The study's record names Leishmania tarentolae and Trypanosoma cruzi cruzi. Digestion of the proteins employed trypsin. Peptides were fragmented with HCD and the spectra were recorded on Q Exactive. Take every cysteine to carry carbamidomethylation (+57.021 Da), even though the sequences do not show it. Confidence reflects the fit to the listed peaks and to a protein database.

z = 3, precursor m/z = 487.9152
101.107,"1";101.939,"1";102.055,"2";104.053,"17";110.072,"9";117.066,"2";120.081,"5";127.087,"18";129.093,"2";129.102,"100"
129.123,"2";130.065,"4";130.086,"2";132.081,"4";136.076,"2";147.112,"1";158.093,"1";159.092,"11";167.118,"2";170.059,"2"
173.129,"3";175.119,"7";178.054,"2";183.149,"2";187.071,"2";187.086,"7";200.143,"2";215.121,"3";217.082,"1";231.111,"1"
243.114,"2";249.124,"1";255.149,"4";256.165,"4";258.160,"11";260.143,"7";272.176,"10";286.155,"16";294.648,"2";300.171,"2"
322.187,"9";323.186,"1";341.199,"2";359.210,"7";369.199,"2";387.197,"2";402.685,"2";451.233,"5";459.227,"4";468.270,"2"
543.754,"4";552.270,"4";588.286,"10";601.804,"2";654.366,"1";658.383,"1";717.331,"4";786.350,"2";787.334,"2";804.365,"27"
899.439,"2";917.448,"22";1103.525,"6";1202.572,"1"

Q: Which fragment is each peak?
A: 804.365: y6 | 917.448: y7 | 104.053: imm M | 286.155: VW internal | 159.092: imm W | 258.160: VW-CO internal | 272.176: WL-CO internal | 588.286: y4 | 322.187: y2 | 110.072: imm H | 260.143: b2 | 175.119: y1 | 359.210: b3 | 1103.525: y8 | 451.233: y3 | 120.081: imm F | 717.331: y5 | 552.270: y8++ | 459.227: y7++ | 543.754: y8-NH3++ | 102.055: imm E | 402.685: y6++ | 243.114: b2-NH3 | 899.439: y7-H2O | 300.171: WL internal | 787.334: y6-NH3 | 294.648: y4++ | 341.199: b3-H2O | 786.350: y6-H2O | 601.804: y9++ | 217.082: SE internal | 101.107: imm K | 158.093: y1-NH3 | 658.383: b5

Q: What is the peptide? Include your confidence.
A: MKVWLSEHEFR
Assignment confidence: 0.99

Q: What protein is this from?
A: Uncharacterized protein (LtaPh_1708400, A0A640KF08, Leishmania tarentolae), residues 558 to 568.

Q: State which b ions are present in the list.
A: b2, b3 and b5.

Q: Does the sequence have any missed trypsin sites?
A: 1 left uncut: after K2.